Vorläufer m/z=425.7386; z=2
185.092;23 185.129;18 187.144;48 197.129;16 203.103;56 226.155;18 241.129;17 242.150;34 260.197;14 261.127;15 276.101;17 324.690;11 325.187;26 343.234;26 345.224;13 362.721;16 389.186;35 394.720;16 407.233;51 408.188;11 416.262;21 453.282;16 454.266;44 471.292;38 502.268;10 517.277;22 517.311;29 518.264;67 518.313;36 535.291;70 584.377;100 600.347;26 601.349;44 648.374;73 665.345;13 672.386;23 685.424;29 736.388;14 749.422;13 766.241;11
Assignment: TTIQM[Oxidation]IK
Estimated probability: 0.99
Other candidates: none found
PTMs: oxidation on M5 | Theoretical neutral mass: 849.4630 Da | Precursor mass error: -0.4 ppm | Intensity explained: 54% | Cleavages seen: 5 of 6 | Protein's organism: Chlorobaculum tepidum | Precursor neutral mass: 849.463 Da
Peak annotations: 185.092 b2-H2O; 203.103 b2; 260.197 y2; 324.690 y5²⁺; 343.234 y3-CH4SO; 389.186 internal-IQM[Oxidation]; 407.233 y3; 471.292 y4-CH4SO; 502.268 internal-IQM[Oxidation]I; 517.277 y4-H2O; 518.264 y4-NH3; 535.291 y4; 584.377 y5-CH4SO; 648.374 y5; 685.424 y6-CH4SO; 749.422 y6

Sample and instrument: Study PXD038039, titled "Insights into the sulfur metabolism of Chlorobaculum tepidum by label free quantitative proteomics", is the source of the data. Species: Chlorobaculum tepidum TLS. Lysis in S-TRAP buffer, TCEP/IAA, S-TRAP digestion, C18 desalting; nanoLC (C18, 45 min gradient for globules, 180 min for cells) on Orbitrap Fusion Lumos, DDA, HCD. Experimental condition: material: whole cell lysate; time: 20 hours post incubation. The sample was digested using trypsin. Peptides were fragmented with HCD.